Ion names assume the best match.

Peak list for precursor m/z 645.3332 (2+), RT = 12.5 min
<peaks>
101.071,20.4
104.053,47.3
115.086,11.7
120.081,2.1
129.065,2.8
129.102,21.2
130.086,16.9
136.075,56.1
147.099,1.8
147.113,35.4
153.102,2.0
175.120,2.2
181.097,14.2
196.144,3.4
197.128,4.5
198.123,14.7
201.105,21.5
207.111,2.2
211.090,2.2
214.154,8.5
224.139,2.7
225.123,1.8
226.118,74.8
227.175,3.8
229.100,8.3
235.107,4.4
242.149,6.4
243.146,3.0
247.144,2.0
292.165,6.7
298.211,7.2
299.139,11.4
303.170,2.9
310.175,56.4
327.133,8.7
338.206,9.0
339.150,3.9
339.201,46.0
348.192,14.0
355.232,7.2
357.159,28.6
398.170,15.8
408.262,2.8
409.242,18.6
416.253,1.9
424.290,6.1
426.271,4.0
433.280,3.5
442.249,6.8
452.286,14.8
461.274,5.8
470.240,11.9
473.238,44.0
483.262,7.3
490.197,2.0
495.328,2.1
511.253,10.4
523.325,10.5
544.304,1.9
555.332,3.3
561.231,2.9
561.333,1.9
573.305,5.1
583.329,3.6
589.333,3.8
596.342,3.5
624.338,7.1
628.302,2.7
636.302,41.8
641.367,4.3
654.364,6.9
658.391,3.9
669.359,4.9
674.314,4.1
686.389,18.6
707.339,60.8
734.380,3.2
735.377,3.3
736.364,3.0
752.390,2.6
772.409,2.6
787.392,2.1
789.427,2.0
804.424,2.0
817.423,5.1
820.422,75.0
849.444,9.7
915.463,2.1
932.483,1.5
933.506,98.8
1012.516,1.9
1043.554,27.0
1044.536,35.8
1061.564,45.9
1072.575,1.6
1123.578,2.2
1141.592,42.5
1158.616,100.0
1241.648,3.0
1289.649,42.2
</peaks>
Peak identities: 101.071 immonium Q; 104.053 immonium M; 129.102 y1-18; 130.086 y1-17; 136.075 immonium Y; 147.113 y1; 198.123 internal PQ-28; 201.105 a2; 207.111 internal AY-28; 211.090 b2-18; 214.154 internal QL-28; 226.118 internal PQ; 227.175 internal LL; 229.100 b2; 235.107 internal AY; 242.149 internal QL; 292.165 y2-18; 298.211 internal LLA; 299.139 internal YY-28; 310.175 y2; 327.133 internal YY; 339.150 b3-18; 339.201 internal PQL; 348.192 internal LAY; 355.232 internal QLL; 357.159 b3; 398.170 internal AYY; 426.271 internal QLLA; 442.249 a4; 452.286 internal PQLL; 461.274 internal LLAY; 470.240 b4; 473.238 y3; 490.197 internal YYY; 511.253 internal LAYY; 523.325 internal PQLLA; 555.332 a5; 561.231 internal AYYY; 583.329 b5; 636.302 y4; 654.364 b6; 686.389 internal PQLLAY; 707.339 y5; 789.427 a7; 817.423 b7; 820.422 y6; 933.506 y7; 1044.536 y8-17; 1061.564 y8; 1141.592 y9-17; 1158.616 y9; 1289.649 precursor
Rank 1: MPQLLAYYYK
How sure: confident, 99%
Monoisotopic mass: 1288.6526 Da
Error: -0.6 ppm
Matched intensity: 85%
Bond coverage: 9 of 9
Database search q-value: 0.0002
Stretches of unproven order: none

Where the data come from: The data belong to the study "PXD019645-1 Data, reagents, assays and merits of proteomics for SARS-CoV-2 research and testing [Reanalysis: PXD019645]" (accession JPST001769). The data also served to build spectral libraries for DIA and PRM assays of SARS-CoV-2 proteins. Proteins were digested with trypsin. Instrument used: Orbitrap Fusion Lumos.